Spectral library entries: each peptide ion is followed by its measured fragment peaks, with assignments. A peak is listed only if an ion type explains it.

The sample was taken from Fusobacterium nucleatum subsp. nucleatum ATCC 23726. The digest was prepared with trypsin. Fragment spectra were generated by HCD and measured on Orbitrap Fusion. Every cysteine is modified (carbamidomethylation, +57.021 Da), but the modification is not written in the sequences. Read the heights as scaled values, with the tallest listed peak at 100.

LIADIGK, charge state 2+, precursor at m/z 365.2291
```text
84.081; I=25 imm. K-NH3
86.097; I=100 imm. L/I
88.040; I=2 imm. D
101.108; I=2 imm. K
129.103; I=31 y1-H2O
130.087; I=15 y1-NH3
147.114; I=22 y1
157.135; I=3 IA-CO internal
185.130; I=2 IA internal
186.125; I=5 y2-H2O
187.073; I=1 AD internal
187.109; I=1 y2-NH3
199.182; I=17 a2
204.136; I=23 y2
227.178; I=5 b2
300.158; I=5 IAD internal
317.221; I=9 y3
357.180; I=1 ADIG internal
432.249; I=2 y4
503.287; I=3 y5
```
Conf.: good, 95%

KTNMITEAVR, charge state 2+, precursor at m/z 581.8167
```text
175.119; I=46 y1
212.140; I=11 b2-H2O
230.150; I=8 b2
327.167; I=16 b3-NH3
345.225; I=23 y3
347.139; I=11 TNM internal
474.268; I=10 y4
575.316; I=63 y5
688.400; I=60 y6
819.439; I=30 y7
933.484; I=97 y8
1016.521; I=15 y9-H2O
1034.531; I=100 y9
```
Conf.: firm, 99%

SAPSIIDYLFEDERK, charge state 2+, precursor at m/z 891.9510
```text
147.113; I=15 y1
157.097; I=14 PS-CO internal
159.077; I=6 b2
167.082; I=33 PS-H2O internal
173.128; I=6 SI-CO internal
185.092; I=57 PS internal
201.124; I=23 SI internal
229.119; I=13 ID internal
280.166; I=56 PSI-H2O internal
298.177; I=44 PSI internal
303.214; I=13 y2
325.151; I=22 b4-H2O
342.204; I=7 IID internal
343.162; I=12 b4
392.183; I=8 IDY internal
411.261; I=10 PSII internal
432.257; I=65 y3
438.236; I=18 b5-H2O
456.245; I=6 b5
526.288; I=21 PSIID internal
547.285; I=15 y4
676.328; I=19 y5
812.915; I=12 y13++
823.396; I=47 y6
936.480; I=33 y7
1099.544; I=69 y8
1214.570; I=100 y9
1327.654; I=81 y10
1440.743; I=14 y11
1527.774; I=18 y12
1624.825; I=9 y13
```
Conf.: firm, 99%

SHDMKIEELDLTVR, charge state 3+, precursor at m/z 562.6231
```text
158.093; I=9 y1-NH3
173.129; I=12 TV-CO internal
175.119; I=42 y1
197.104; I=24 a2
201.124; I=17 TV internal
215.139; I=14 LT internal
225.099; I=91 b2
229.119; I=15 LD internal
243.134; I=9 IE internal
253.094; I=10 HD internal
257.161; I=8 y2-NH3
274.188; I=12 y2
322.115; I=12 b3-H2O
340.126; I=64 b3
347.672; I=10 b6-H2O++
375.236; I=35 y3
471.166; I=30 b4
488.255; I=12 DMKI internal
488.320; I=90 y4
599.263; I=13 b5
603.348; I=100 y5
716.432; I=55 y6
827.464; I=12 y7-H2O
845.475; I=54 y7
956.508; I=14 y8-H2O
974.517; I=58 y8
1087.600; I=36 y9
```
Conf.: firm, 99%

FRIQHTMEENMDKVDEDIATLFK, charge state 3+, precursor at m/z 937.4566
```text
197.129; I=23 TL-H2O internal
215.139; I=15 TL internal
276.171; I=15 y2-H2O
287.151; I=23 b2-NH3
294.182; I=100 y2
360.104; I=17 DED internal
392.218; I=28 b6++
407.266; I=38 y3
508.314; I=32 y4
522.259; I=42 b8++
545.321; I=39 b4
579.351; I=29 y5
586.780; I=21 b9++
587.278; I=26 b9++ isotope
634.798; I=15 b10-H2O++
643.802; I=52 b10++
654.386; I=16 a5
682.379; I=32 b5
692.435; I=17 y6
766.837; I=36 b12++
783.427; I=24 b6
830.883; I=21 b13++
871.412; I=19 b14-H2O++
871.912; I=24 b14-NH3++
880.419; I=22 b14++
886.478; I=15 a7
914.466; I=30 b7
1043.512; I=37 b8
1051.532; I=34 y9
1059.965; I=39 b17++
1116.505; I=16 b18++
1150.594; I=50 y10
1172.551; I=34 b9
1194.042; I=17 b20-NH3++
1194.545; I=36 b20-NH3++ isotope
1286.594; I=23 b10
1532.664; I=47 b12
```
Conf.: firm, 99%